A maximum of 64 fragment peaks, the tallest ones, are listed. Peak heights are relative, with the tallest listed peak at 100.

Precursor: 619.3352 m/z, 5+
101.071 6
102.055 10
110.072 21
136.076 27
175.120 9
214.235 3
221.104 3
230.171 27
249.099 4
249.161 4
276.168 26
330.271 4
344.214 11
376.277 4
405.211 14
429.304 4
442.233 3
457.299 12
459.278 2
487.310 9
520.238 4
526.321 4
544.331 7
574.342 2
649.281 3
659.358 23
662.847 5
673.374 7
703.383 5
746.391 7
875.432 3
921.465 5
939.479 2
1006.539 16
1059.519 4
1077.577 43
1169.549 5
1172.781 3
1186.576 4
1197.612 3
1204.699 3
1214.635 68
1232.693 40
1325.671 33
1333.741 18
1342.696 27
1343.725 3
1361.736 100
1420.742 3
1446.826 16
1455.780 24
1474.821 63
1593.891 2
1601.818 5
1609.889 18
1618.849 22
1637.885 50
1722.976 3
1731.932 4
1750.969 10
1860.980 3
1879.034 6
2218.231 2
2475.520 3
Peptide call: (+229.16)-NLSDSEK(+229.16)ELYIQHAK(+229.16)EDETR (99%)
Molecular formula: C125[13C]12H221N32[15N]3O45
Calculated mass: 3091.6394 Da
Explained intensity: 93%
Bond coverage: 19 of 19
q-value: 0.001
Protein: Transcription factor A, mitochondrial (TFAM, Q00059)
Taxon: Homo sapiens
Measured neutral mass: 3091.640 Da
Residues whose order the peaks leave open: none
Interpreted peaks:
175.120  y(1)
276.168  y(2)
405.211  y(3)
520.238  y(4)
649.281  y(5)
1006.539  y(6)
1077.577  y(7)
1214.635  y(8)
1342.696  y(9)
1455.780  y(10)
1618.849  y(11)
1731.932  y(12)
1860.980  y(13)
2218.231  y(14)
344.214  b(1)
457.299  b(2)
544.331  b(3)
659.358  b(4)
746.391  b(5)
875.432  b(6)
1232.693  b(7)
1361.736  b(8)
1474.821  b(9)
1637.885  b(10)
1750.969  b(11)
1879.034  b(12)
1197.612  y(8)-NH3
1325.671  y(9)-NH3
662.847  y(9)-H2O++
1601.818  y(11)-NH3
526.321  b(3)-H2O
1343.725  b(8)-H2O
429.304  a(2)
1204.699  a(7)
1333.741  a(8)
1446.826  a(9)
1609.889  a(10)
1722.976  a(11)
487.310  int. EK(+229.16)
574.342  int. SEK(+229.16)
673.374  int. AK(+229.16)ED
703.383  int. SEK(+229.16)E
101.071  immonium Q
102.055  immonium E
110.072  immonium H
136.076  immonium Y
230.171  tag ion

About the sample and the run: The sample under study is from Homo sapiens. Sample conditions: strain: iPSC line with NKX2-1 GFP and SFTPC tdTomato reporters; material: iPSC-derived alveolar epithelial type 2 cells; genotype: doxycycline-inducible KRAS G12D in AAVS1; extract: whole proteome; tmt mix: doxycycline vs vehicle. The protein sample was treated with trypsin for digestion. Measured on Q Exactive HF-X. Processing: isotope clusters collapsed and converted to charge 1; other peaks left as measured.